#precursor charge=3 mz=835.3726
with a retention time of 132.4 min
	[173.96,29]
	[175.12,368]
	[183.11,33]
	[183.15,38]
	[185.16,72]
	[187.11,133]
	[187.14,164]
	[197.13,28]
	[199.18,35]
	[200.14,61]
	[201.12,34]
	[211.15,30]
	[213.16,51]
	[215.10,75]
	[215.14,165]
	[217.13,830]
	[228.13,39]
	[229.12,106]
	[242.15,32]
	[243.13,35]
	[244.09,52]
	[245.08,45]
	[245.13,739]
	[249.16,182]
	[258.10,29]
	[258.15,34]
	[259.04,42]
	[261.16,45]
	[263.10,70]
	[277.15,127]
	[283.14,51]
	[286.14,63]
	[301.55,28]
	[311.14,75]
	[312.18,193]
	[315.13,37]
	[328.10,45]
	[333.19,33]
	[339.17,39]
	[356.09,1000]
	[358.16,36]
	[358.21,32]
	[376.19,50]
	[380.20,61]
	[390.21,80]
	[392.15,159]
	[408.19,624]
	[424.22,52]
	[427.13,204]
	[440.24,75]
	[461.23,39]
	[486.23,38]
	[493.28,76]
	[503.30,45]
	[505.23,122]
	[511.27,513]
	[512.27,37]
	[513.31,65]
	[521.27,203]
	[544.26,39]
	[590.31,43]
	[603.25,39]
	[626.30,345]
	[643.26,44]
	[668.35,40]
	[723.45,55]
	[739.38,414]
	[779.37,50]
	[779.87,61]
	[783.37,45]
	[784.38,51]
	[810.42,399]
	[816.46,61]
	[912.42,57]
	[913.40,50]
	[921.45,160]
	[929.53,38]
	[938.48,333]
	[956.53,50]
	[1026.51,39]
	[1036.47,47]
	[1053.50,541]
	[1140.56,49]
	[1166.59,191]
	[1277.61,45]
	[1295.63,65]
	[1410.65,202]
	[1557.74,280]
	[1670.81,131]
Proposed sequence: C(+39.99)DPAPFYLFDEIDQALDAQHR
Chance of being right: 75%
Identified fragments: 356.09 b3+; 217.13 int. PF-CO; 245.13 int. PF; 408.19 int. PFY; 1053.50 y9+; 511.27 y4+; 739.38 y6+; 810.42 y7+; 175.12 y1+; 626.30 y5+; 938.48 y8+; 1557.74 y13+; 427.13 b4+; 521.27 int. PFYL; 1410.65 y12+; 312.18 y2+; 1166.59 y10+; 249.16 int. YL-CO; 215.14 int. EI-CO; 921.45 y8-NH3+; 392.15 int. FDE; 1670.81 y14+; 277.15 int. YL; 505.23 int. LFDE; 229.12 int. ID; 311.14 int. FY; 440.24 y3+; 263.10 int. FD; 1295.63 y11+; 779.87 y13++ 13C; 244.09 int. DQ; 424.22 int. FYL; 283.14 int. FY-CO; 376.19 int. LFD; 779.37 y13++; 1036.47 y9-NH3+; 1277.61 y11-H2O+; 328.10 a3+; 261.16 int. LF; 245.08 int. DE; 783.37 int. PFYLFD; 259.04 b2+; 668.35 int. PFYLF; 461.23 y8-NH3++; 243.13 int. EI; 201.12 int. ID-CO

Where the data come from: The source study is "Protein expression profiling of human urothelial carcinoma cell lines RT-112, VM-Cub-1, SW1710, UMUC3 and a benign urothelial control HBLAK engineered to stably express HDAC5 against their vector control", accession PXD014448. The origin of the sample is Homo sapiens. Sample conditions: strain: RT-112; material: cultured cells; genotype: HDAC5 overexpression (lentiviral); health: urothelial carcinoma; medium: DMEM GlutaMAX with 10% fetal calf serum. The sample was digested using trypsin. Acquired on Q Exactive with HCD.